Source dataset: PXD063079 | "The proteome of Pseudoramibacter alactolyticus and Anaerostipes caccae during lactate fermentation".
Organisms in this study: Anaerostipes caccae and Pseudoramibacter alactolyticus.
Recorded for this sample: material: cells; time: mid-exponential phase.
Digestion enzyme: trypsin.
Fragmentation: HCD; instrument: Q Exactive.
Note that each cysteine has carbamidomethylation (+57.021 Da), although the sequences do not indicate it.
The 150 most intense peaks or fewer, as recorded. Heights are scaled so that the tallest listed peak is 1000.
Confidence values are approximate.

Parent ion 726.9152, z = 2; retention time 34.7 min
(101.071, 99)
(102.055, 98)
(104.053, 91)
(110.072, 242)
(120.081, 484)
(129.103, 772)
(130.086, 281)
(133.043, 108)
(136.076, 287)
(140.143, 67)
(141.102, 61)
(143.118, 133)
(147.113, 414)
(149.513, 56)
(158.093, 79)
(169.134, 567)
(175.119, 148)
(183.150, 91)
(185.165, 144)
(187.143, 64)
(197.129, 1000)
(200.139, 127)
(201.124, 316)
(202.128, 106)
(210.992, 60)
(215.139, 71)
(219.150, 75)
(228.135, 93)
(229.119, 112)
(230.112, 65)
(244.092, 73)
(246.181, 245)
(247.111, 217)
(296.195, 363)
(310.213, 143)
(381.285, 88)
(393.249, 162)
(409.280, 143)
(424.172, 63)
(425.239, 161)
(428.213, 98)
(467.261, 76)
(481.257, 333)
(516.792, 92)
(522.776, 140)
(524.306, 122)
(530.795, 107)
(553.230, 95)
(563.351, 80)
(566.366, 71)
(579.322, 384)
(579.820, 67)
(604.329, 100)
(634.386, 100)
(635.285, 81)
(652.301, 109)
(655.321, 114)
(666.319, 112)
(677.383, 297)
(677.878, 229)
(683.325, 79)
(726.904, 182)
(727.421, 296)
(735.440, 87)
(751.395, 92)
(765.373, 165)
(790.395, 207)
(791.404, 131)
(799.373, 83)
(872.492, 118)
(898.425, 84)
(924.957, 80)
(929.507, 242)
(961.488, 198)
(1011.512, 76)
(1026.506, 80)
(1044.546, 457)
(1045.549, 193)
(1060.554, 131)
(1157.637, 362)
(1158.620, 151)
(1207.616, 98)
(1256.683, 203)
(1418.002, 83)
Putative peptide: VPVLDGHTAAVFVK
Match probability: 99%
Alternative assignments: none
Modified residues: none
Matched intensity: 61%
Source protein: Aspartate-semialdehyde dehydrogenase (asd, E6MK27)
Position in protein: 244-257
Taxon: Pseudoramibacter alactolyticus
Assignments: imm. H 110.072, imm. F 120.081, y(1)-H2O 129.103, y(1)-NH3 130.086, y(1) 147.113, a(2) 169.134, b(2) 197.129, internal LD-CO 201.124, internal LD-CO M+1 202.128, internal LD 229.119, y(2) 246.181, b(3) 296.195, internal PVL 310.213, a(4) 381.285, y(3) 393.249, b(4) 409.280, internal PVLD 425.239, b(10)^2 481.257, y(10)^2 522.776, b(5) 524.306, b(11)^2 530.795, y(5) 563.351, y(11)^2 579.322, y(11)^2 M+1 579.820, b(12)^2 604.329, y(6) 634.386, y(13)^2 677.383, y(7) 735.440, y(8) 872.492, y(9) 929.507, y(10) 1044.546, y(10) M+1 1045.549, y(11) 1157.637, y(12) 1256.683